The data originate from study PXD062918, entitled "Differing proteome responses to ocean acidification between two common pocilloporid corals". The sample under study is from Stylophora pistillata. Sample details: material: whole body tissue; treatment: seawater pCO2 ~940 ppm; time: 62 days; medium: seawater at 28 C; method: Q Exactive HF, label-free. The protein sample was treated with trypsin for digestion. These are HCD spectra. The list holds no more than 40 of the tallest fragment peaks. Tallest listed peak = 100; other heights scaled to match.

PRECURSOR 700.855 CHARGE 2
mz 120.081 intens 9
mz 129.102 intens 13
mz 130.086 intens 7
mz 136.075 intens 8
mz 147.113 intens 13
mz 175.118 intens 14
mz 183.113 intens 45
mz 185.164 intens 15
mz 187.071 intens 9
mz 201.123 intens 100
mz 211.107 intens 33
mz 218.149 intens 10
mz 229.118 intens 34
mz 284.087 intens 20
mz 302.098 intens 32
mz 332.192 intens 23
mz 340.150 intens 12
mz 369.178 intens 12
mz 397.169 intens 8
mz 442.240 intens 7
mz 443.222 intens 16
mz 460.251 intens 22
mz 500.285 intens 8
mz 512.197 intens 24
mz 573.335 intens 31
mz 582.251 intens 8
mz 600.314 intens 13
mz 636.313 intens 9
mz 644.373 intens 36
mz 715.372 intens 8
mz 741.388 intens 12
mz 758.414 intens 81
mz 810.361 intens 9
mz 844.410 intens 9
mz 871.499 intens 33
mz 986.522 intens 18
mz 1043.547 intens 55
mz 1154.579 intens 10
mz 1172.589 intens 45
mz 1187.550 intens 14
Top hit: EVEGDINALQNAK
P(correct): 99%
PTMs: none
Calculated mass: 1399.6943 Da
Protein match: T-complex protein 1 subunit theta (CCT8, A0A2B4RCK8)
Species: Stylophora pistillata
Measured neutral mass: 1399.695 Da
Stretches of unproven order: E1-V2
Fragment ions:
147.113  y1 +K
218.149  y2 +A
332.192  y3 +N
460.251  y4 +Q
573.335  y5 +L
644.373  y6 +A
758.414  y7 +N
871.499  y8 +I
986.522  y9 +D
1043.547  y10 +G
1172.589  y11 +E
229.118  b2 +EV
129.102  y1-H2O
130.086  y1-NH3
442.240  y4-H2O
443.222  y4-NH3
741.388  y7-NH3
1154.579  y11-H2O
211.107  b2-H2O
340.150  b3-H2O
397.169  b4-H2O
512.197  b5-H2O
810.361  b8-H2O
201.123  a2
187.071  int EG
284.087  int EGD-H2O
302.098  int EGD